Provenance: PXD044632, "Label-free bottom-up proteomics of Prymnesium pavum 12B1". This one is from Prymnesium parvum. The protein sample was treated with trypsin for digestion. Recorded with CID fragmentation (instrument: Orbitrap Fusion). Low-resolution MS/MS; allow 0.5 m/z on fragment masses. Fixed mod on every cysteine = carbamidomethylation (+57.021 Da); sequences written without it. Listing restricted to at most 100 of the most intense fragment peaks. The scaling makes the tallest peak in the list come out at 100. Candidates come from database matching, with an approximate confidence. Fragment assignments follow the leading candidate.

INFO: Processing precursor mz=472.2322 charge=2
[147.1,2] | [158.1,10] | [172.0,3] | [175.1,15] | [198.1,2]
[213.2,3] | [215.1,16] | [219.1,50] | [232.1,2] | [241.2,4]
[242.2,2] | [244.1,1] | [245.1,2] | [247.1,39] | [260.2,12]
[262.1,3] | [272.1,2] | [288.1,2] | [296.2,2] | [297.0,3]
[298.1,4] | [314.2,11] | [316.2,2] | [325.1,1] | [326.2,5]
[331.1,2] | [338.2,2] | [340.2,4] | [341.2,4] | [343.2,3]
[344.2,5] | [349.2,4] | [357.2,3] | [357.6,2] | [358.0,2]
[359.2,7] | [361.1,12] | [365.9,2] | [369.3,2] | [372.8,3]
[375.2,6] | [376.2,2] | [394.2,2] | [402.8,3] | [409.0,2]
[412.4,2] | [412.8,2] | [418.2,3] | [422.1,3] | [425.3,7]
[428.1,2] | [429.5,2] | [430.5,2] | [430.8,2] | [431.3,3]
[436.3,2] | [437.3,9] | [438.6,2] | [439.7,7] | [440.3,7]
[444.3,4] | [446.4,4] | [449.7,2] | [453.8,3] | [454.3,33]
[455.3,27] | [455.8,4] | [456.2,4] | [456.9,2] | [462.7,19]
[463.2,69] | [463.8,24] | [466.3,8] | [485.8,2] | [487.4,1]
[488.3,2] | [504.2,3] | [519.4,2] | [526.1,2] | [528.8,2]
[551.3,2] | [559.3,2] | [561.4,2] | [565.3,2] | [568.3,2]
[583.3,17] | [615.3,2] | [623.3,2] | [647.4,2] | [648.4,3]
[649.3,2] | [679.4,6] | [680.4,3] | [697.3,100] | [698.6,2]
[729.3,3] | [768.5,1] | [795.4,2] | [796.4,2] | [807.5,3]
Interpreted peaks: 175.1 -> y1, 425.3 -> y3, 583.3 -> y5, 697.3 -> y6, 796.4 -> y7, 247.1 -> b2, 361.1 -> b3, 418.2 -> b4, 519.4 -> b5, 158.1 -> y1-NH3, 679.4 -> y6-H2O, 343.2 -> b3-H2O, 344.2 -> b3-NH3, 219.1 -> a2, 463.2 -> precursor-H2O^2, 680.4 -> y6-H2O iso1
Sequence: FVNGTSYR
Confidence: 99%
Also possible: none close
PTMs: none; Theoretical neutral mass: 942.4559 Da; Precursor mass error: -6.4 ppm; Share of listed intensity explained: 49%; Backbone bonds with an ion: 6 of 7; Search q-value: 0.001; Protein match: MPN domain-containing protein (AB1Y20_013004, A0AB34IJZ9); Organism: Prymnesium parvum